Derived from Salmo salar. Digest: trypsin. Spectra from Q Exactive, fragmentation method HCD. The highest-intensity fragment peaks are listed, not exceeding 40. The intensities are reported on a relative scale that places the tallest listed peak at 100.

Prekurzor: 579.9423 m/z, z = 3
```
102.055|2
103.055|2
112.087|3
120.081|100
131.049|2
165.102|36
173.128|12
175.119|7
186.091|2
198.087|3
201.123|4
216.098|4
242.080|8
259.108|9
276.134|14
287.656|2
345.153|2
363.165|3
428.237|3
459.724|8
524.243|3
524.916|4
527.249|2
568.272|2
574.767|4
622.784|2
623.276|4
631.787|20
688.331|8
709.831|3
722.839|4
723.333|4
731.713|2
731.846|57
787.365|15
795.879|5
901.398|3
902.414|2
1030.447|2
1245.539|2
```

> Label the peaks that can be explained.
{"y(1) +R": 175.119, "y(4)^2 +ENR": 287.656, "y(7)^2 +NTE": 459.724, "y(8)^2 +E": 524.243, "y(9)^2 +T": 574.767, "y(10)^2 +N": 631.787, "y(11)^2 +I": 688.331, "y(12)^2 +S": 731.846, "y(13)^2 +Q": 795.879, "b(2) +FQ": 276.134, "b(3) +S": 363.165, "y(3)-NH3": 428.237, "y(6)-NH3": 787.365, "y(8)-NH3": 1030.447, "y(10)-NH3": 1245.539, "y(10)-H2O^2": 622.784, "y(10)-NH3^2": 623.276, "y(12)-H2O^2": 722.839, "y(12)-NH3^2": 723.333, "b(2)-NH3": 259.108, "b(3)-H2O": 345.153, "int SI-CO": 173.128, "int QS-H2O": 198.087, "int SI": 201.123, "int QS": 216.098, "immonium E": 102.055, "immonium R-NH3": 112.087, "immonium F": 120.081}

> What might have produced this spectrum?
FQSINTENTEENRR, 0.99

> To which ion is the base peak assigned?
The identity of the m/z 120.081 peak is immonium F: the immonium ion of phenylalanine.